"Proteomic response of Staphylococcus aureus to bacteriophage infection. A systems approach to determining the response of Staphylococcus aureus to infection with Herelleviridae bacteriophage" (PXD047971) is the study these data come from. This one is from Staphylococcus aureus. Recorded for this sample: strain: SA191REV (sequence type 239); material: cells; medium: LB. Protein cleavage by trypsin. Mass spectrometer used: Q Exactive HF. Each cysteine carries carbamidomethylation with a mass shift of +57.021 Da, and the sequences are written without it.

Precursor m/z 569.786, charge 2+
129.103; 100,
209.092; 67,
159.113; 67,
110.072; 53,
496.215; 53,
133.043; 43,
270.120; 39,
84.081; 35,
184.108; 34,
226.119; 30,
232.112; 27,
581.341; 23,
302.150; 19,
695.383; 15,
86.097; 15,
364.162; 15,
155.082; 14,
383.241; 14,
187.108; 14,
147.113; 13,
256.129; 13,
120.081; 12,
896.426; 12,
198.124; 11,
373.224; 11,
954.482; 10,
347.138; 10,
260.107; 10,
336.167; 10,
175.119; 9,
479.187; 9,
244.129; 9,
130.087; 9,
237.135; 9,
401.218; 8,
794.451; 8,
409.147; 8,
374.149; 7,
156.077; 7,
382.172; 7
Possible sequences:
#1 NKPGFVPEHN [0.70]
#2 none of these [0.30]
Measured neutral mass: 1137.557 Da
Marked peaks: 84.081 [imm(K-NH3)], 110.072 [imm(H)], 120.081 [imm(F)], 226.119 [b2-NH3], 270.120 [y2], 302.150 [PGF internal], 364.162 [PEH internal], 401.218 [PGFV internal], 479.187 [y4-NH3], 496.215 [y4], 896.426 [y8]